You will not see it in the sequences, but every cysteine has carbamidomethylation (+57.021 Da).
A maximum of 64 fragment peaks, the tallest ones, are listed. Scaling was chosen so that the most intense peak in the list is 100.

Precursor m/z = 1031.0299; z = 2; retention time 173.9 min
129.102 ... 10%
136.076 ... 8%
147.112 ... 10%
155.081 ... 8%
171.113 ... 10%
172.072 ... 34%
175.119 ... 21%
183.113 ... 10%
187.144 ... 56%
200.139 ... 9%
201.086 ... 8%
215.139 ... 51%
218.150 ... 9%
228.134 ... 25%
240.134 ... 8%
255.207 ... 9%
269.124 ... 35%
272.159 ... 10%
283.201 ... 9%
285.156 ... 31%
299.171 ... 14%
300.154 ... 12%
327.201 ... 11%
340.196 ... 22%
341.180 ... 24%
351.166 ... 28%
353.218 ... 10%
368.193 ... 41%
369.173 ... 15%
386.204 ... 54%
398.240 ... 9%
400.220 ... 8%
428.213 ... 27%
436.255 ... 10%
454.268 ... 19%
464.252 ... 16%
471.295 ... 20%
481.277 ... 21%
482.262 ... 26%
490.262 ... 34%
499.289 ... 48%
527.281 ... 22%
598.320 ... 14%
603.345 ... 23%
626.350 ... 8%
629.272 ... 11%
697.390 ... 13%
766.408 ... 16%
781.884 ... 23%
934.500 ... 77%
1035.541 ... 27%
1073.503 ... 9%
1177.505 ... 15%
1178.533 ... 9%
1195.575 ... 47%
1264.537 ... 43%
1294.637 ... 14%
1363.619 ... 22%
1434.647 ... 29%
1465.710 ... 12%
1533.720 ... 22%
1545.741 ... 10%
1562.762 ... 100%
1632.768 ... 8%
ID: TLGNLPGNVCTPAYLGNTAK [99%]
Modifications: only the fixed ones
Theoretical neutral mass: 2060.0361 Da
Mass error: +4.4 ppm
Backbone bonds with an ion: 14 of 19
From protein: Probable cytosol aminopeptidase (pepA, Q7WD42)
Residues: 189-208
Measured neutral mass: 2060.045 Da
Order not fixed by the main ion series: T1-L2, G7-N8, P12-A13, G16-T18
Fragment annotation: 129.102 [y1-H2O], 136.076 [imm Y], 147.112 [y1], 155.081 [PG internal], 171.113 [LG internal], 172.072 [GN internal], 187.144 [a2], 200.139 [y2-H2O], 215.139 [b2], 218.150 [y2], 228.134 [NL internal], 269.124 [PGN internal], 272.159 [b3], 285.156 [LGN internal], 368.193 [b4-H2O], 369.173 [b4-NH3], 386.204 [b4], 398.240 [LGNL internal], 471.295 [a5], 481.277 [b5-H2O], 482.262 [b5-NH3], 490.262 [y5], 499.289 [b5], 603.345 [y6], 629.272 [PGNVCT internal], 766.408 [y7], 781.884 [y15++], 934.500 [y9], 1035.541 [y10], 1195.575 [y11], 1294.637 [y12], 1465.710 [y14], 1545.741 [y15-NH3], 1562.762 [y15]

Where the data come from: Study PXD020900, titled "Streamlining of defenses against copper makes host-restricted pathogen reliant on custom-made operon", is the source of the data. Biological source: Bordetella bronchiseptica. Sample conditions: material: cells; medium: Stainer-Scholte medium. The peptides come from proteins digested with trypsin. These spectra were measured on Q Exactive.